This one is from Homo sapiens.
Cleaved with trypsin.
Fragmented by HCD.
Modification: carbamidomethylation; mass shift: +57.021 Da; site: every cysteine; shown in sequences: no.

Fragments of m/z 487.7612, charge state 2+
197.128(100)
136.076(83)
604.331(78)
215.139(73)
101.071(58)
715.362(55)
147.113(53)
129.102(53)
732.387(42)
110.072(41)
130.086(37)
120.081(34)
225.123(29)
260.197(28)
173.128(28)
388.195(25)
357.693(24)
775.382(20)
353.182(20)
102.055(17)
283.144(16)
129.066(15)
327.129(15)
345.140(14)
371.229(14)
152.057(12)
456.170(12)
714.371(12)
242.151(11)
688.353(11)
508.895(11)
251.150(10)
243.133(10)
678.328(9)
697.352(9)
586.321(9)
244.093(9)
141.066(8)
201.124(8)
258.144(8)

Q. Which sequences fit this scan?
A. ELQDTQLK, probability 0.98

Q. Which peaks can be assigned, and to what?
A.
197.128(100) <none>
136.076(83) <none>
604.331(78) <y5>
215.139(73) <a2>
101.071(58) <imm Q>
715.362(55) <y6-NH3>
147.113(53) <y1>
129.102(53) <y1-H2O>
732.387(42) <y6>
110.072(41) <none>
130.086(37) <y1-NH3>
120.081(34) <none>
225.123(29) <b2-H2O>
260.197(28) <y2>
173.128(28) <none>
388.195(25) <none>
357.693(24) <y6-H2O^2>
775.382(20) <none>
353.182(20) <b3-H2O>
102.055(17) <a1>
283.144(16) <none>
129.066(15) <none>
327.129(15) <int. QDT-H2O>
345.140(14) <int. QDT>
371.229(14) <y3-NH3>
152.057(12) <none>
456.170(12) <none>
714.371(12) <y6-H2O>
242.151(11) <int. LQ>
688.353(11) <none>
508.895(11) <none>
251.150(10) <none>
243.133(10) <b2>
678.328(9) <none>
697.352(9) <none>
586.321(9) <y5-H2O>
244.093(9) <int. QD>
141.066(8) <none>
201.124(8) <none>
258.144(8) <none>

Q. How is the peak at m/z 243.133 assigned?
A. The ion observed at m/z 243.133 is b2. It represents the first 2 residues (EL), charge 1+.

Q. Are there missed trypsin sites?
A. No missed sites.

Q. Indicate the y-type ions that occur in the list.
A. y1, y2, y5 and y6.

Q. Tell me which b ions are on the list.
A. b2.